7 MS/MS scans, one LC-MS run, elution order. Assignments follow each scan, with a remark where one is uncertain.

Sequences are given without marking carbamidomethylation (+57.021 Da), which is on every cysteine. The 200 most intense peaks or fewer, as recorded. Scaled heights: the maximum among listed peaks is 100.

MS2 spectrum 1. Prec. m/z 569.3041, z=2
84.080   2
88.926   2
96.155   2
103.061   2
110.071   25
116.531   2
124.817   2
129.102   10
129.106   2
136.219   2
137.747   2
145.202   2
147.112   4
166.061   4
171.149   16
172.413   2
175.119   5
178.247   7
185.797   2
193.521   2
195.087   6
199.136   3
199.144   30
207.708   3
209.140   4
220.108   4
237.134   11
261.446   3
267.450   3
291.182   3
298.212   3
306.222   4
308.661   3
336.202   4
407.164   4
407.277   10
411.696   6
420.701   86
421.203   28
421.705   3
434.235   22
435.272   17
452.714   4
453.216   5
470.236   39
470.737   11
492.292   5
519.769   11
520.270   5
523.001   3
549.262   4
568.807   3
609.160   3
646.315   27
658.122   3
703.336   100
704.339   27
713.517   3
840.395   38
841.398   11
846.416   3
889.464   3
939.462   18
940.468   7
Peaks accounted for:
- y1, 175.119
- y4, 434.235
- y5, 549.262
- y6, 646.315
- y7, 703.336
- y8, 840.395
- y8++, 420.701
- y9, 939.462
- y9++, 470.236
- y10++, 519.769
- b2, 199.144
- b3, 298.212
- b4, 435.272
- b5, 492.292
- y8-H2O++, 411.696
- a2, 171.149
- a4, 407.277
- internal HG, 195.087
- internal VH-CO, 209.140
- internal VH, 237.134
- internal VVH, 336.202
- internal HGPD, 407.164
- H immonium, 110.071
- y8++ 13C, 421.203
- y8++ 13C2, 421.705
- y9++ 13C, 470.737
- y10++ 13C, 520.270
- y7 13C, 704.339
- y8 13C, 841.398
- y9 13C, 940.468
Rank 1: VVVHGPDGTTR (confident)
Elemental formula: C48H80N16O16 | Explained intensity: 85% | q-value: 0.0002

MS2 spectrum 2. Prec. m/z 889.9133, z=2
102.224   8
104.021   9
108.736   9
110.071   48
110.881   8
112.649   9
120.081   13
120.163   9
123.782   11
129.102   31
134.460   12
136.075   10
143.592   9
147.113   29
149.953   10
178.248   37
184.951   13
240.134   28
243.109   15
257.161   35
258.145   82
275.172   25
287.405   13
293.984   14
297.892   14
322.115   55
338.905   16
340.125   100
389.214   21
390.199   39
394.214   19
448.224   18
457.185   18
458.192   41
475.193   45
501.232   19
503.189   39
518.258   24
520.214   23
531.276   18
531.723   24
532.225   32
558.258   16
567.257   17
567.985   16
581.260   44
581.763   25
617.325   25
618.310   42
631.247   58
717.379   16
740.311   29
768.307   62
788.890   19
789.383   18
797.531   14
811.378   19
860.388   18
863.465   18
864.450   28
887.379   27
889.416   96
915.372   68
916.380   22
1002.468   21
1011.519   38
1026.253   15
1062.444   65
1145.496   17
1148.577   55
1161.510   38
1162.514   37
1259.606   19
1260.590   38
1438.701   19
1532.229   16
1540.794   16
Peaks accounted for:
- y1, 147.113
- y2, 275.172
- y3, 390.199
- y5, 618.310
- y6, 717.379
- y7, 864.450
- y8, 1011.519
- y9, 1148.577
- y12++, 788.890
- b3, 340.125
- b4, 503.189
- b5, 631.247
- b6, 768.307
- b7, 915.372
- b7++, 458.192
- b8, 1062.444
- b8++, 531.723
- b9, 1161.510
- b9++, 581.260
- b10, 1260.590
- y1-H2O, 129.102
- y2-H2O, 257.161
- y2-NH3, 258.145
- y4-H2O, 501.232
- y10-NH3, 1259.606
- b3-H2O, 322.115
- a4, 475.193
- a6, 740.311
- a7, 887.379
- internal FFV, 394.214
- H immonium, 110.071
- F immonium, 120.081
- Y immonium, 136.075
- b8++ 13C, 532.225
- b9++ 13C, 581.763
- b7 13C, 916.380
- b9 13C, 1162.514
Rank 1: SDHYQHFFVVEN[Deamidated]QK (leaning)

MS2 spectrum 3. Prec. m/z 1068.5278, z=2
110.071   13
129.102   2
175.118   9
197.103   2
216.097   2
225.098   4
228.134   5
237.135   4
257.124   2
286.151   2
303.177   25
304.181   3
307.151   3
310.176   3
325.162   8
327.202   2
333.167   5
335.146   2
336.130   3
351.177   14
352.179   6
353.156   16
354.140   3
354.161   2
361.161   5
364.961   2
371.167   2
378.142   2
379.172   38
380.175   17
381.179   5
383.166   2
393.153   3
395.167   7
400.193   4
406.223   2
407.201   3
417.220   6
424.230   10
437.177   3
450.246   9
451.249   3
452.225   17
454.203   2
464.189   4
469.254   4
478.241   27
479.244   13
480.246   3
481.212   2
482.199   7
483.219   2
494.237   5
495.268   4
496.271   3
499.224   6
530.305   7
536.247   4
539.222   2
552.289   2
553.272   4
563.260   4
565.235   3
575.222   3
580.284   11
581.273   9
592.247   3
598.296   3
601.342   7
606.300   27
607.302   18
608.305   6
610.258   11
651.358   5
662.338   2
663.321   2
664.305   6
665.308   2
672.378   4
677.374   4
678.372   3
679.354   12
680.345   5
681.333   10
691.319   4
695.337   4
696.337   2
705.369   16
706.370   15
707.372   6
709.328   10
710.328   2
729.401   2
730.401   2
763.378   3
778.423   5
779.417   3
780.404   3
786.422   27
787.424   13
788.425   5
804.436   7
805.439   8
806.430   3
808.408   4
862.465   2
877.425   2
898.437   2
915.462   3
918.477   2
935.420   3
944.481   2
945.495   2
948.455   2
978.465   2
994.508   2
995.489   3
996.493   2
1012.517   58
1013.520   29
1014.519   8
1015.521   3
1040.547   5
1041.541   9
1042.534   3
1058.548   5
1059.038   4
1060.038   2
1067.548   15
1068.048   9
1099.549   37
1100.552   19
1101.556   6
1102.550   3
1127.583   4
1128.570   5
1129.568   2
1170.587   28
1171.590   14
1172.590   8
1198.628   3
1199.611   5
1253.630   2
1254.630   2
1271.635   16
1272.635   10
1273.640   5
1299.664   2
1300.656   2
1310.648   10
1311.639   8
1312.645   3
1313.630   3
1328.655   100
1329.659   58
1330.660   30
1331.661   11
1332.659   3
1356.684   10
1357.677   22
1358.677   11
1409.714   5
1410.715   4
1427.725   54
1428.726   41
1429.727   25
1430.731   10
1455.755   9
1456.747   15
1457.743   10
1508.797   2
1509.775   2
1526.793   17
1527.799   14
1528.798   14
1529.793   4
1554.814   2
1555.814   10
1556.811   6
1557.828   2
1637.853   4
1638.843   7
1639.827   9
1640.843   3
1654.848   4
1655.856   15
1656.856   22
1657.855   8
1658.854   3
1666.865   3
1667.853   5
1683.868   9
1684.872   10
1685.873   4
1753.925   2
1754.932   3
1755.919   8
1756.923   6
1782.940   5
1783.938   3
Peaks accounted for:
- y1, 175.118
- y2, 303.177
- y3, 417.220
- y4, 530.305
- y5, 601.342
- y6, 672.378
- y7, 729.401
- y8, 786.422
- y9, 915.462
- y10, 1012.517
- y11, 1099.549
- y12, 1170.587
- y13, 1271.635
- y14, 1328.655
- y15, 1427.725
- y16, 1526.793
- y17, 1654.848
- b3, 216.097
- b4, 353.156
- b5, 482.199
- b6, 610.258
- b7, 709.328
- y2-NH3, 286.151
- y3-NH3, 400.193
- y9-NH3, 898.437
- y10-H2O, 994.508
- y10-NH3, 995.489
- y13-H2O, 1253.630
- y14-H2O, 1310.648
- y15-H2O, 1409.714
- y16-NH3, 1509.775
- b4-H2O, 335.146
- b5-H2O, 464.189
- b6-H2O, 592.247
- b7-H2O, 691.319
- b10-H2O, 948.455
- a4, 325.162
- a5, 454.203
- a7, 681.333
- internal SH-CO, 197.103
- internal SH, 225.098
- internal QV, 228.134
- internal GGAA, 257.124
- internal QVV, 327.202
- internal SHE-H2O, 336.130
- internal SHE, 354.140
- internal HEQ, 395.167
- internal PEGGAA, 483.219
- internal HEQV, 494.237
- H immonium, 110.071
- y2 13C, 304.181
- b4 13C, 354.161
- b7 13C, 710.328
- y7 13C, 730.401
- y8 13C, 787.424
- y8 13C2, 788.425
- y10-NH3 13C, 996.493
- y10 13C, 1013.520
- y10 13C2, 1014.519
- y10 13C3, 1015.521
- y11 13C, 1100.552
- y11 13C2, 1101.556
- y11 13C3, 1102.550
- y12 13C, 1171.590
- y12 13C2, 1172.590
- y13-H2O 13C, 1254.630
- y13 13C, 1272.635
- y13 13C2, 1273.640
- y14 13C, 1329.659
- y14 13C2, 1330.660
- y14 13C3, 1331.661
- y15-H2O 13C, 1410.715
- y15 13C, 1428.726
- y15 13C2, 1429.727
- y15 13C3, 1430.731
- y16 13C, 1527.799
- y16 13C2, 1528.798
- y16 13C3, 1529.793
Rank 1: AGSHEQVVGTASPEGGAALNQR (leaning)

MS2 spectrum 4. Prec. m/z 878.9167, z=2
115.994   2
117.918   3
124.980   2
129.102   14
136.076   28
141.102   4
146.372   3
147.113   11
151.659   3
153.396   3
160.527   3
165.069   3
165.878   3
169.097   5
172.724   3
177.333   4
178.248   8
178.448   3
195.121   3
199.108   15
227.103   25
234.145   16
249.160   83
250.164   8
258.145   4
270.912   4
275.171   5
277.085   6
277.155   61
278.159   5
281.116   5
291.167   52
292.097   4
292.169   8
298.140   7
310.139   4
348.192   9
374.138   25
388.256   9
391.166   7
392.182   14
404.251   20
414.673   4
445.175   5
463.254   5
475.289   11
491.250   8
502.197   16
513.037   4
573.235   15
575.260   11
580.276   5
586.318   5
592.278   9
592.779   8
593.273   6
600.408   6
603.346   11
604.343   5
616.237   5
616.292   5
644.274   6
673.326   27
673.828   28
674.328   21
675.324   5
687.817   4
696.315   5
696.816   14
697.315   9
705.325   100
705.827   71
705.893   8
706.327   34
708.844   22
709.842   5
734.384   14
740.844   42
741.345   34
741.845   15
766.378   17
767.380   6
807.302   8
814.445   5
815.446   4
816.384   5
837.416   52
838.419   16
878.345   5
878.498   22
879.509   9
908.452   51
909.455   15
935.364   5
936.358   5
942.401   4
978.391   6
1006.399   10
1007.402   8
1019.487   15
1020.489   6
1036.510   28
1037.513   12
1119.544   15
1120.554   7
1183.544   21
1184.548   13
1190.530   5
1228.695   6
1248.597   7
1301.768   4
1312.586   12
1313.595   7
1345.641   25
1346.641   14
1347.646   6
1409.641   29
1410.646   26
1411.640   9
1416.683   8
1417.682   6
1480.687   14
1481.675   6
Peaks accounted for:
- y1, 147.113
- y2, 234.145
- y3, 291.167
- y4, 404.251
- y5, 475.289
- y6, 603.346
- y7, 766.378
- y8, 837.416
- y9, 908.452
- y10, 1036.510
- y11, 1183.544
- y11++, 592.278
- y12, 1312.586
- y13, 1409.641
- y13++, 705.325
- y14, 1480.687
- y14++, 740.844
- b2, 277.155
- b3, 348.192
- y1-H2O, 129.102
- y6-NH3, 586.318
- y10-NH3, 1019.487
- y11-CH4SO, 1119.544
- y12-CH4SO, 1248.597
- y13-CH4SO, 1345.641
- y13-CH4SO++, 673.326
- y13-H2O++, 696.315
- y13-NH3++, 696.816
- y14-CH4SO, 1416.683
- y14-CH4SO++, 708.844
- a2, 249.160
- internal AP-CO, 141.102
- internal AP, 169.097
- internal PE-CO, 199.108
- internal PE, 227.103
- internal IGS, 258.145
- internal EM[Oxidation], 277.085
- internal M[Dioxidation]Q, 292.097
- internal APE, 298.140
- internal PEM[Oxidation], 374.138
- internal APEM[Oxidation], 445.175
- internal PEM[Oxidation]Q, 502.197
- internal PEM[Oxidation]QA, 573.235
- internal PEM[Oxidation]QAA, 644.274
- Y immonium, 136.076
- a2 13C, 250.164
- b2 13C, 278.159
- y3 13C, 292.169
- y11++ 13C, 592.779
- y13-CH4SO++ 13C, 673.828
- y13-CH4SO++ 13C2, 674.328
- y13-NH3++ 13C, 697.315
- y13++ 13C, 705.827
- y13++ 13C2, 706.327
- y14++ 13C, 741.345
- y14++ 13C2, 741.845
- y7 13C, 767.380
- y8 13C, 838.419
- y9 13C, 909.455
- y10-NH3 13C, 1020.489
- y10 13C, 1037.513
- y11-CH4SO 13C, 1120.554
- y11 13C, 1184.548
- y12 13C, 1313.595
- y13-CH4SO 13C, 1346.641
- y13-CH4SO 13C2, 1347.646
- y13 13C, 1410.646
- y13 13C2, 1411.640
- y14-CH4SO 13C, 1417.682
Rank 1: YIAPEM[Oxidation]QAAM[Dioxidation]QAIGSK (fairly confident)
Elemental formula: C74H121N19O26S2 | Explained intensity: 81% | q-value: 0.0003

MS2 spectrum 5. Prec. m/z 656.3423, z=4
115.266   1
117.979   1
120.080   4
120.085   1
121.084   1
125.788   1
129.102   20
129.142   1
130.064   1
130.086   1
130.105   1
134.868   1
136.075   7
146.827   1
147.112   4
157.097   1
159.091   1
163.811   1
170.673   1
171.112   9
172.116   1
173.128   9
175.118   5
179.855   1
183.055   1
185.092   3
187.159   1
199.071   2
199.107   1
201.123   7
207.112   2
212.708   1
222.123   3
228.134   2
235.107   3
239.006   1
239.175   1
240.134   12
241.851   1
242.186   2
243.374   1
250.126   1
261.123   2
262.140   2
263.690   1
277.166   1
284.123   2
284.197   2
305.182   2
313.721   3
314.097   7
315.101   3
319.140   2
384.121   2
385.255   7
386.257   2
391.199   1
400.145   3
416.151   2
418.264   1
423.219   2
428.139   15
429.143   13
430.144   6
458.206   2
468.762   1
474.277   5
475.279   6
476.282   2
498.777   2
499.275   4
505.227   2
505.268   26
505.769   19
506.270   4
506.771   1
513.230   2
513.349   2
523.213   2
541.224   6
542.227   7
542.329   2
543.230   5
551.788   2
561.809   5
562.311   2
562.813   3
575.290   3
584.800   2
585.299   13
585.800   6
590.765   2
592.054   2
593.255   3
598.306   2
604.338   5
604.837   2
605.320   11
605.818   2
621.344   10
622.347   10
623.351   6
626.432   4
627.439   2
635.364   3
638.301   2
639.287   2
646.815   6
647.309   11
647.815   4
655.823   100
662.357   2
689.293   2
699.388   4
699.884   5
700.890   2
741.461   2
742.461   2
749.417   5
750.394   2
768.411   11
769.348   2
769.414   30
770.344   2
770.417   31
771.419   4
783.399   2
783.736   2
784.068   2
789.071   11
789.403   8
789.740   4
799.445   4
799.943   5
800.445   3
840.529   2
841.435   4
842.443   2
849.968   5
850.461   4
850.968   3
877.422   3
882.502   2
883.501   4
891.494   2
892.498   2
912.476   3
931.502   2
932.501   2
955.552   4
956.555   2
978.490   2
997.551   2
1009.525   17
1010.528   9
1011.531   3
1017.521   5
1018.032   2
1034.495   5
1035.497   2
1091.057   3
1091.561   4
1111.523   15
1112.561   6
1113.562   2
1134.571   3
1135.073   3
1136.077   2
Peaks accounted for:
- y1, 175.118
- y3, 385.255
- y4, 513.349
- y5, 626.432
- y5++, 313.721
- y6, 741.461
- y7, 840.529
- y8, 955.552
- y9++, 542.329
- y12++, 699.388
- y14++, 799.445
- y15++, 849.968
- y16++, 931.502
- y16+++, 621.344
- y18++, 1017.521
- y19++, 1091.057
- y20++, 1134.571
- y21+++, 789.071
- y21++++, 592.054
- b9++, 513.230
- b2-H2O, 240.134
- F immonium, 120.080
- Y immonium, 136.075
- F immonium 13C, 121.084
- y3 13C, 386.257
- y5 13C, 627.439
- y12++ 13C, 699.884
- y6 13C, 742.461
- y21+++ 13C, 789.403
- y21+++ 13C2, 789.740
- y14++ 13C, 799.943
- y14++ 13C2, 800.445
- y8 13C, 956.555
- y19++ 13C, 1091.561
- y20++ 13C, 1135.073
Rank 1: EKPSFGN[Deamidated]YTTVEANKDVDLKPLR (leaning) / EKPSFGNYTTVEAN[Deamidated]KDVDLKPLR (doubtful)

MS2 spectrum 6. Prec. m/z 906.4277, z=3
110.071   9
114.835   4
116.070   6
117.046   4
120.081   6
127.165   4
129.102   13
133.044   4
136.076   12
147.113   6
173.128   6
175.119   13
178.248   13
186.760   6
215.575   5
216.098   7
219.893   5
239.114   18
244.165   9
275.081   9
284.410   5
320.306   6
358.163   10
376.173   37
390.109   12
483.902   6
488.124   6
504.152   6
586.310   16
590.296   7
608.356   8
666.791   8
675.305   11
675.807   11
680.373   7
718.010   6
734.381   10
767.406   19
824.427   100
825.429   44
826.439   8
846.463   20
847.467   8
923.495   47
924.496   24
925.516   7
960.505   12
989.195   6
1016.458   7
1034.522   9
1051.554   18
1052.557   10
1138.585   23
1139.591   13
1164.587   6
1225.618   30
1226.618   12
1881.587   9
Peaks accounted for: -
Rank 1: no confident match

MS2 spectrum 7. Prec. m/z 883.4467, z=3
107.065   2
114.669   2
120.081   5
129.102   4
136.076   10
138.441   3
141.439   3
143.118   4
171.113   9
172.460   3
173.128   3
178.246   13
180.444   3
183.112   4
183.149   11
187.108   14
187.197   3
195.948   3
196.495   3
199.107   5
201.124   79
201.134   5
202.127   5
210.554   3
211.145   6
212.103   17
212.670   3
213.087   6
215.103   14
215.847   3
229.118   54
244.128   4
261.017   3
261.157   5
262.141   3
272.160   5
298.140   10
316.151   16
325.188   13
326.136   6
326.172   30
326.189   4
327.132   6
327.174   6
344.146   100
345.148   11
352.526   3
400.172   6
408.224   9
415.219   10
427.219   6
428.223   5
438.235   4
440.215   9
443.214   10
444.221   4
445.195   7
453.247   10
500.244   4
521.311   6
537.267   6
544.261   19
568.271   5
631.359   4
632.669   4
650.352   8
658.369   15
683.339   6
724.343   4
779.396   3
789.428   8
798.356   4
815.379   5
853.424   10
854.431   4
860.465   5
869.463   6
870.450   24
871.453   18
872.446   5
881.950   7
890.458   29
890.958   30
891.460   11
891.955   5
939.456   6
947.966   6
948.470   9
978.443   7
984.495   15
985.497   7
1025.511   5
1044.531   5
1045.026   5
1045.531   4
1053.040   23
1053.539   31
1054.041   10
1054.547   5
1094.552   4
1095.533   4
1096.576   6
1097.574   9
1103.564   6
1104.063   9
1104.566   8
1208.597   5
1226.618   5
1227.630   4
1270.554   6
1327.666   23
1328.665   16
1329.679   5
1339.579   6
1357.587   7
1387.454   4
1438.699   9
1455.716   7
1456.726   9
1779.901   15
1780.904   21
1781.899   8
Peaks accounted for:
- y2, 261.157
- y3, 408.224
- y4, 521.311
- y5, 658.369
- y7, 870.450
- y8, 984.495
- y9, 1097.574
- y10, 1226.618
- y11, 1327.666
- y12, 1455.716
- y15, 1779.901
- y15++, 890.458
- y16++, 947.966
- y18++, 1053.040
- y19++, 1103.564
- b2, 229.118
- b3, 344.146
- b4, 443.214
- b5, 544.261
- y1-H2O, 129.102
- y2-NH3, 244.128
- y7-NH3, 853.424
- y7-NH3++, 427.219
- y10-H2O, 1208.597
- y12-NH3, 1438.699
- y16-NH3++, 939.456
- y18-NH3++, 1044.531
- y19-H2O++, 1094.552
- b3-H2O, 326.136
- b9-H2O, 948.470
- a2, 201.124
- a3, 316.151
- a4, 415.219
- internal TP-CO, 171.113
- internal PI-CO, 183.149
- internal DV-CO, 187.108
- internal TP, 199.107
- internal PI, 211.145
- internal PN, 212.103
- internal DP, 213.087
- internal DV, 215.103
- internal PNL, 325.188
- internal PID, 326.172
- internal DPN, 327.132
- internal IDPN, 440.215
- internal PNLQ, 453.247
- internal PIDPN, 537.267
- internal PIDPNL, 650.352
- internal PNLQTE, 683.339
- internal PN[Deamidated]HLFN, 724.343
- F immonium, 120.081
- a2 13C, 202.127
- internal PNL 13C, 326.189
- internal PID 13C, 327.174
- b3 13C, 345.148
- b4 13C, 444.221
- y7-NH3 13C, 854.431
- y7 13C, 871.453
- y15++ 13C, 890.958
- y15++ 13C2, 891.460
- y15++ 13C3, 891.955
- y8 13C, 985.497
- y18-NH3++ 13C, 1045.026
- y18-NH3++ 13C2, 1045.531
- y18++ 13C, 1053.539
- y18++ 13C2, 1054.041
- y18++ 13C3, 1054.547
- y19++ 13C, 1104.063
- y19++ 13C2, 1104.566
- y10 13C, 1227.630
- y11 13C, 1328.665
- y11 13C2, 1329.679
- y12 13C, 1456.726
- y15 13C, 1780.904
- y15 13C2, 1781.899
Rank 1: DLDVTPIDPNLQTEINPN[Deamidated]HLFNK (fairly confident) / DLDVTPIDPNLQTEIN[Deamidated]PNHLFNK (doubtful)
Elemental formula: C117H182N30O40 | Explained intensity: 81% | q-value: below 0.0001

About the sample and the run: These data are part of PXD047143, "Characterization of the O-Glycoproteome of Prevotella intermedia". The sample was taken from Prevotella intermedia ATCC 25611 = DSM 20706. Sample details: strain: ATCC 25611. Digestion protease: trypsin. Mass spectrometer: Orbitrap Fusion Lumos.